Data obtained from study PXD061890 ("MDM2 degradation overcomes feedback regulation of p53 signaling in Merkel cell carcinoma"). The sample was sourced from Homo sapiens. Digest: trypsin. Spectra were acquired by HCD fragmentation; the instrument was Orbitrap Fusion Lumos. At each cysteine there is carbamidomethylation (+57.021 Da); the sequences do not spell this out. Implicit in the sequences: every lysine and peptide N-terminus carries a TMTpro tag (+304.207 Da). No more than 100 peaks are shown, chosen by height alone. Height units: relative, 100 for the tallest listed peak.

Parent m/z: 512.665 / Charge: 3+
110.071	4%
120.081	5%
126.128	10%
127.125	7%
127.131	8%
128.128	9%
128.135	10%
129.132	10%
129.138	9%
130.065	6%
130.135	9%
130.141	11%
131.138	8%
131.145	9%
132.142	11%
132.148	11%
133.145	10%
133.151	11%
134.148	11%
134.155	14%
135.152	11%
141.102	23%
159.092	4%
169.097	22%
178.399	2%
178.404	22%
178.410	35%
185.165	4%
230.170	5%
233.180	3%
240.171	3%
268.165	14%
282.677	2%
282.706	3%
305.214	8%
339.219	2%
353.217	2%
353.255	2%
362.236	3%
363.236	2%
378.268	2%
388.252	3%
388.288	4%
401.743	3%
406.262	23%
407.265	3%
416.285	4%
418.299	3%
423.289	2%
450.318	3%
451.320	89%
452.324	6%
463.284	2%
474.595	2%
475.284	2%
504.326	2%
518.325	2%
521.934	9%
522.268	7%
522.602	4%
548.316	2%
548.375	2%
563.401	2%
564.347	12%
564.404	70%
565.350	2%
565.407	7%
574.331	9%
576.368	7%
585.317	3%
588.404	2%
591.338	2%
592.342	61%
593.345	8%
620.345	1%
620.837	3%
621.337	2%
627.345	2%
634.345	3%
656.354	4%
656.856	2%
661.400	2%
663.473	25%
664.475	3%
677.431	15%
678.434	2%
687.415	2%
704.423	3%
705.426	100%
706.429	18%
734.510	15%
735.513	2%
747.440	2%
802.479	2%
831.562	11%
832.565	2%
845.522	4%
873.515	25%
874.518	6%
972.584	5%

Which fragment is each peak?
mz,ion
451.320,y1+
564.404,y2+
282.706,y2++
663.473,y3+
734.510,y4+
831.562,y5+
416.285,y5++
406.262,b1+
592.342,b2+
705.426,b3+
802.479,b4+
873.515,b5+
972.584,b6+
574.331,b2-H2O+
687.415,b3-H2O+
378.268,a1+
564.347,a2+
677.431,a3+
845.522,a5+
141.102,internal PA-CO
169.097,internal PA
268.165,internal PAV
159.092,immonium W
305.214,whole tag
126.128,reporter
127.125,reporter
127.131,reporter
128.128,reporter
128.135,reporter
129.132,reporter
129.138,reporter
130.135,reporter
130.141,reporter
131.138,reporter
131.145,reporter
132.142,reporter
132.148,reporter
133.145,reporter
133.151,reporter
134.148,reporter
134.155,reporter
135.152,reporter
407.265,b1+ 13C
452.324,y1+ 13C
565.350,a2+ 13C
565.407,y2+ 13C
593.345,b2+ 13C
664.475,y3+ 13C
678.434,a3+ 13C
706.429,b3+ 13C
735.513,y4+ 13C
832.565,y5+ 13C
874.518,b5+ 13C

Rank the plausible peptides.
{"TWLPAVIK": "99%"}

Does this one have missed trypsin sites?
Zero.

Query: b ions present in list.
b1, b2, b3, b4, b5 and b6.